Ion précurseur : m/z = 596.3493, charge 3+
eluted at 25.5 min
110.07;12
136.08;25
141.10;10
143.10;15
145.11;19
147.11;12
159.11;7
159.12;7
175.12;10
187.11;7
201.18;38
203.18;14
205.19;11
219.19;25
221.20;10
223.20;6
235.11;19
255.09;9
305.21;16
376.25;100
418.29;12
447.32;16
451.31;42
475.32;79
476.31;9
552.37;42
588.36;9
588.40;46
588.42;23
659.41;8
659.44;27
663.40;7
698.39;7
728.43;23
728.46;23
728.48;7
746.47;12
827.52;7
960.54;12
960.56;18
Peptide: (+304.21)-AVLASVDFQTK(+304.21), 99%
Formula: C67[13C]14H135N19[15N]2O23
Calculated mass: 1786.0450 Da
Error: -10.6 ppm
Explained intensity: 55%
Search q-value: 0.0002
Interpreted peaks:
451.31 → y(1) +K(+304.21)
552.37 → y(2) +T
376.25 → b(1) +(+304.21)-A
475.32 → b(2) +V
588.40 → b(3) +L
659.44 → b(4) +A
746.47 → b(5) +S
960.56 → b(7) +VD
663.40 → y(3)-NH3
728.46 → b(5)-H2O
827.52 → b(6)-H2O
447.32 → a(2)
187.11 → SV internal
305.21 → intact tag

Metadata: Sample source (organism): Arachis hypogaea. Recorded for this sample: run type: fraction series; material: shell; extract: high-pH reversed-phase peptide fraction; itraq channels: mixed treatment conditions. Digestion protease: trypsin. Mass spectrometer: TripleTOF 5600.